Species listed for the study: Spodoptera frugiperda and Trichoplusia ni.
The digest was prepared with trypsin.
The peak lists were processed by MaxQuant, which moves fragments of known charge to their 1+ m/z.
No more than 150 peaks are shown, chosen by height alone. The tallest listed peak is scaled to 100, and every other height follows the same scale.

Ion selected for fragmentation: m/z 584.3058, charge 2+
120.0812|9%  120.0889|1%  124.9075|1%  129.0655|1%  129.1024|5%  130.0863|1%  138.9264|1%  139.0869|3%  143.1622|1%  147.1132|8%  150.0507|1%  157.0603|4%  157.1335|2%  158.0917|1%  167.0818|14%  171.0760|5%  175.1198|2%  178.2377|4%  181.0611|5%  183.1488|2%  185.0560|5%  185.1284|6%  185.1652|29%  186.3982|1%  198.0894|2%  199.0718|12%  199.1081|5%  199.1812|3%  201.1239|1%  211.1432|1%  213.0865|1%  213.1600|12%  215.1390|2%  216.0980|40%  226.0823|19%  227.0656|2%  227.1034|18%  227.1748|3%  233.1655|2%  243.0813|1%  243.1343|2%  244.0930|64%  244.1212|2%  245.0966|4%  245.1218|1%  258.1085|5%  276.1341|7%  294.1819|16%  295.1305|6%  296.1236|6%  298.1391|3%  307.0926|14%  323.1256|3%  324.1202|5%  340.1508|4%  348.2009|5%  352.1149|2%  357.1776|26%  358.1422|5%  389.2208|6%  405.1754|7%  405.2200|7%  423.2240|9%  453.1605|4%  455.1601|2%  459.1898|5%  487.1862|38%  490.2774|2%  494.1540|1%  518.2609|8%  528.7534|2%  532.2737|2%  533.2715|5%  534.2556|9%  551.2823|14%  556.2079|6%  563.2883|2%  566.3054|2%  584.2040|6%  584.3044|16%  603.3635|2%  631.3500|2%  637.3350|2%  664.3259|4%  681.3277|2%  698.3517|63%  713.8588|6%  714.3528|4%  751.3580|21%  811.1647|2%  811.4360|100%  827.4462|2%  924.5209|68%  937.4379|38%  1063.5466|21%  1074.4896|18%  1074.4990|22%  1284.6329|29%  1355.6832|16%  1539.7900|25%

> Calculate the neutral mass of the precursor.
Multiplying (m/z − 1.00728) by 2 gives a neutral mass of 1166.597 Da.

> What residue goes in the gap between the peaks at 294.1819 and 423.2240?
A residue mass of 129.0426, that of glutamate (E), matches the observed gap of 129.0421.

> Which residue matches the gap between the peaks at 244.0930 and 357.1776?
The residue mass of leucine or isoleucine (L/I) is 113.0841, which matches the gap of 113.0846.

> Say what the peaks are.
147.1132,y1
294.1819,y2
423.2240,y3
551.2823,y4
698.3517,y5
811.4360,y6
924.5209,y7
244.0930,b2
357.1776,b3
129.1024,y1-H2O
130.0863,y1-NH3
533.2715,y4-H2O
534.2556,y4-NH3
681.3277,y5-NH3
226.0823,b2-H2O
227.0656,b2-NH3
340.1508,b3-NH3
216.0980,a2
584.3044,precursor++
199.1812,internal-IL-CO
215.1390,internal-EI-CO
227.1748,internal-IL
243.1343,internal-EI
258.1085,internal-QE
276.1341,internal-FQ
389.2208,internal-LFQ
405.1754,internal-FQE
518.2609,internal-LFQE
120.0812,imm. F
245.0966,b2 13C

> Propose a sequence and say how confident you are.
NEILFQEFK
ID confidence: confident, 99%

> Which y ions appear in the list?
y1, y2, y3, y4, y5, y6 and y7.